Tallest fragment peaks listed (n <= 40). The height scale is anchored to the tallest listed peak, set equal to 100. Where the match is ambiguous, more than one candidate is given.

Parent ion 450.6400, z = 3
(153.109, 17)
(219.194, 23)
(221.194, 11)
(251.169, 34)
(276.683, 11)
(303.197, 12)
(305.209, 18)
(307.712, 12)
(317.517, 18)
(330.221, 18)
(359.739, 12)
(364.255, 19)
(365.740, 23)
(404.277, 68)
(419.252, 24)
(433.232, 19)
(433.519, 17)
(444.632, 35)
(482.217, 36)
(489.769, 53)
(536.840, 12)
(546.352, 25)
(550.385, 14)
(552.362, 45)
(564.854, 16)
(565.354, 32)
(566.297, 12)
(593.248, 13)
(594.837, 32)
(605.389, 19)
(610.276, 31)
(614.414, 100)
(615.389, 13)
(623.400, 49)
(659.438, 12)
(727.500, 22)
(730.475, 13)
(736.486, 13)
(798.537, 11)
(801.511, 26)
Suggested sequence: [iTRAQ8plex]-VPLIATK[iTRAQ8plex]
Certainty: 0.95
Runners-up: nothing close
Modified residues: an iTRAQ 8-plex tag on the N-terminus and an iTRAQ 8-plex tag on K7 | Precursor error: +5.8 ppm | Intensity explained: 42% | Bond coverage: 4 of 6 | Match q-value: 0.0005 | Protein match: Uncharacterized protein (PHATRDRAFT_49509, B7GAU8) | Protein positions: 457-463 | Residues the ladder does not order: P2-L3, T6-K7
Fragment ions: y(2)++ at 276.683; y(3)-H2O++ at 303.197; tag ion at 305.209; y(4)-H2O++ at 359.739; b(1)+ at 404.277; precursor-H2O+++ at 444.632; y(2)+ at 552.362; y(3)-H2O+ at 605.389; b(3)+ at 614.414; y(3)+ at 623.400; b(4)+ at 727.500; y(4)+ at 736.486; b(5)+ at 798.537

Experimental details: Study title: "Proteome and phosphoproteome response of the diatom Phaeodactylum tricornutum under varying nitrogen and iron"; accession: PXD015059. Taxonomy: Phaeodactylum tricornutum. Experimental condition: material: cells. The peptides come from proteins digested with trypsin. Instrument: LTQ Orbitrap Velos.